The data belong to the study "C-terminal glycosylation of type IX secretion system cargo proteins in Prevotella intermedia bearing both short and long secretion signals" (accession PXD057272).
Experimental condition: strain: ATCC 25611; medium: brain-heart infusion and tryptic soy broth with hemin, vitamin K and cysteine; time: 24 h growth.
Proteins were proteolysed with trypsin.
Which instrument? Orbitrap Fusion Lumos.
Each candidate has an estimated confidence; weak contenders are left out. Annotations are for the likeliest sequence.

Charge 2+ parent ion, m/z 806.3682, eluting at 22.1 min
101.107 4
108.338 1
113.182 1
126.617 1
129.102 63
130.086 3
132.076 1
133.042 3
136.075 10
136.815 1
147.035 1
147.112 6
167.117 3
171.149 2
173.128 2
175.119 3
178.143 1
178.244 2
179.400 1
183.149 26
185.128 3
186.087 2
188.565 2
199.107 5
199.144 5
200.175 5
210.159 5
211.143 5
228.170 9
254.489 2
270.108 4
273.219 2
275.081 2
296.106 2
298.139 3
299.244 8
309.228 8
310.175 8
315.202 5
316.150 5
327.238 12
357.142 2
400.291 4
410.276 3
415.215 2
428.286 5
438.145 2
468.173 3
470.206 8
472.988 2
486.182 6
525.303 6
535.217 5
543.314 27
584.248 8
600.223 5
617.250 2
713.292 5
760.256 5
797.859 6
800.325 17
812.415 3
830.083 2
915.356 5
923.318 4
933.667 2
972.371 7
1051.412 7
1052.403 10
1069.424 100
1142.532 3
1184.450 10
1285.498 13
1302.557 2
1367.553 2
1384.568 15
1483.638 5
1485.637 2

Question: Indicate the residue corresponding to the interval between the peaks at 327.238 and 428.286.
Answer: The observed gap, 101.048, agrees with the residue mass of threonine (T), 101.048.

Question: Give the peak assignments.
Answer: 147.11 (y1); 310.18 (y2); 470.21 (y3); 584.25 (y4); 713.29 (y5); 800.33 (y6); 915.36 (y7); 972.37 (y8); 1069.42 (y9); 535.22 (y9++); 1184.45 (y10); 1285.50 (y11); 1384.57 (y12); 1483.64 (y13); 228.17 (b2); 327.24 (b3); 428.29 (b4); 543.31 (b5); 812.42 (b8); 1142.53 (b11); 1302.56 (b12); 129.10 (y1-H2O); 130.09 (y1-NH3); 1051.41 (y9-H2O); 1052.40 (y9-NH3); 210.16 (b2-H2O); 211.14 (b2-NH3); 309.23 (b3-H2O); 410.28 (b4-H2O); 525.30 (b5-H2O); 101.11 (a1); 200.18 (a2); 299.24 (a3); 400.29 (a4); 797.86 (precursor-NH3++); 171.15 (VV-CO internal); 199.14 (VV internal); 270.11 (DPG internal); 275.08 (NC(cam) internal); 298.14 (VTD-H2O internal); 316.15 (VTD internal); 357.14 (PGDS internal); 438.15 (NC(cam)Y internal); 486.18 (PGDSE internal); 600.22 (PGDSEN internal); 133.04 (imm C(cam)); 136.08 (imm Y)

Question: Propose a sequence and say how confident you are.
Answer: KVVTDPGDSENC(cam)YK, 99%

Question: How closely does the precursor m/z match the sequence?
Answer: m/z (calc) = 806.3696; error = -1.7 ppm.